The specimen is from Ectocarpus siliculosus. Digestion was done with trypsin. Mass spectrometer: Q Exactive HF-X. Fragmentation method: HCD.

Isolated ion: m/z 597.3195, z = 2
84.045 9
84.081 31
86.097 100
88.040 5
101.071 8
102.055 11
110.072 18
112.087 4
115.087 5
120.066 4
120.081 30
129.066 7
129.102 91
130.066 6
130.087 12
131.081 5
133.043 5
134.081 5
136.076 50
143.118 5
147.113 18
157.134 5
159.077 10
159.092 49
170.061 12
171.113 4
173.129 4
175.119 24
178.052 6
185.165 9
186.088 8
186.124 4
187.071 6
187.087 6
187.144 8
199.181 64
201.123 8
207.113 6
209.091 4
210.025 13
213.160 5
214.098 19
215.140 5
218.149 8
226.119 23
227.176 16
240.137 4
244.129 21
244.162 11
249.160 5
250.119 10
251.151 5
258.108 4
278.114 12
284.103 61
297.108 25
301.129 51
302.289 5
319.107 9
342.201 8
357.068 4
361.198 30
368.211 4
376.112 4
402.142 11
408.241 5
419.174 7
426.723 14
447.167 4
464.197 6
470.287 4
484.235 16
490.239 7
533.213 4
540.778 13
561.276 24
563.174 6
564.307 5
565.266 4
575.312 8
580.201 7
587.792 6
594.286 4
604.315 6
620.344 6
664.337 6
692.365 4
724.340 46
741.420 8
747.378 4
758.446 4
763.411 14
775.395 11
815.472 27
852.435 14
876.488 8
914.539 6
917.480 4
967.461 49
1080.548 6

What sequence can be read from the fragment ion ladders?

At charge 2+, a precursor m/z of 597.3195 gives a neutral mass of 1192.624 Da.

Reading from the C-terminal end, the y series starts at water plus a proton (19.018):
y1 175.119: +156.101 = R
y2 361.198: +186.079 = W
y3 490.239: +129.041 = E
y4 561.276: +71.037 = A
y5 724.340: +163.064 = Y
y6 852.435: +128.095 = K
y7 967.461: +115.026 = D
y8 1080.548: +113.087 = L/I
From: last y ion; to: whole peptide (MH+); difference: 113.08 = L/I

The b ions, taken from the N-terminus, build up from a proton (1.007):
b2 227.176: +226.169 = a mass that would fit L/I + L/I
b3 342.201: +115.025 = D

It matches LIDKYAEWR, which is 1192.624 Da by calculation. Telling L from I takes more than these masses.

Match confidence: very strong
Explained peaks: {"84.045": "immonium E-H2O", "84.081": "immonium K-NH3", "86.097": "immonium L/I", "88.040": "immonium D", "102.055": "immonium E", "112.087": "immonium R-NH3", "136.076": "immonium Y", "159.092": "immonium W", "175.119": "y1", "199.181": "a2", "227.176": "b2", "342.201": "b3", "361.198": "y2", "426.723": "y6++", "484.235": "y7++", "490.239": "y3", "540.778": "y8++", "561.276": "y4", "724.340": "y5", "852.435": "y6", "967.461": "y7", "1080.548": "y8"}